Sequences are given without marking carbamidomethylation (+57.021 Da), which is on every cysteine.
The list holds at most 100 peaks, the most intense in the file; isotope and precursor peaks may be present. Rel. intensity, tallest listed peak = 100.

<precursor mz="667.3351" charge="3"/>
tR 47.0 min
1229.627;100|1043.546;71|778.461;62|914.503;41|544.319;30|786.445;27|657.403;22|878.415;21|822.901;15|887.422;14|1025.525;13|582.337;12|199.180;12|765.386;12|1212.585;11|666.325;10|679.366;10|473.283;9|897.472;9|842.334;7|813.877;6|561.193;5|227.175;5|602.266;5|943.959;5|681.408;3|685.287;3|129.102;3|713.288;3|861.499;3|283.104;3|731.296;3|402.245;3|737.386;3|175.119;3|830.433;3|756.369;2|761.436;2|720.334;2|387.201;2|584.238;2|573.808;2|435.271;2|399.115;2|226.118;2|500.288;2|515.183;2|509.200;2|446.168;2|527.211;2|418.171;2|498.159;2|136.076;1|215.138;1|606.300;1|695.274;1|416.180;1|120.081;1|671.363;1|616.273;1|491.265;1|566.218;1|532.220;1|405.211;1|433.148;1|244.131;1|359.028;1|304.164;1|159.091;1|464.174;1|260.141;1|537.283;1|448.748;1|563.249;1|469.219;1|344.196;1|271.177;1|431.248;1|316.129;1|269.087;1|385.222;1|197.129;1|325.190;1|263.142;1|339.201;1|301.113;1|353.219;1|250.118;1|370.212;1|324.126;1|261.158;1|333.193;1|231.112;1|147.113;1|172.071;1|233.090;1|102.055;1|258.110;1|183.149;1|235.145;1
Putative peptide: LLEN[Deamidated]GDKWEQEIAANLR
Confidence: secure, 99%
Alternatives: none
Precursor mass error: -8.8 ppm
Intensity explained: 65%
Backbone bonds with an ion: 14 of 16
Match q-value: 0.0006
Protein: 4Fe-4S ferredoxin-type domain-containing protein (PPAR00522_LOCUS357, A0A7S0UQ60)
Residues: 207-223
Assigned peaks: 175.12 y1, 402.25 y3, 473.28 y4, 544.32 y5, 657.40 y6, 786.45 y7, 914.50 y8, 1043.55 y9, 1229.63 y10, 679.37 y11²⁺, 765.39 y13²⁺, 822.90 y14²⁺, 887.42 y15²⁺, 943.96 y16²⁺, 227.18 b2, 271.18 y2-NH3, 385.22 y3-NH3, 897.47 y8-NH3, 448.75 y8-H2O²⁺, 878.42 y15-H2O²⁺, 720.33 b12-NH3²⁺, 199.18 a2, 244.13 int. DK, 258.11 int. EQ, 316.13 int. WE, 416.18 int. N[Deamidated]GDK, 102.06 imm. E, 159.09 imm. W

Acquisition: The sample originates from Polytomella sp. SAG 198.80. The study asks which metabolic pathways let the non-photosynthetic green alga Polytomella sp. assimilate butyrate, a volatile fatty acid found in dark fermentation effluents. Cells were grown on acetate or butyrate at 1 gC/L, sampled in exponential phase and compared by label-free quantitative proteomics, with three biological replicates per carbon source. Sample details: strain: SAG 198.80; material: cells; medium: HBP medium with butyrate (1 gC/L); time: exponential growth phase. Digested with trypsin. Acquired on Q Exactive HF.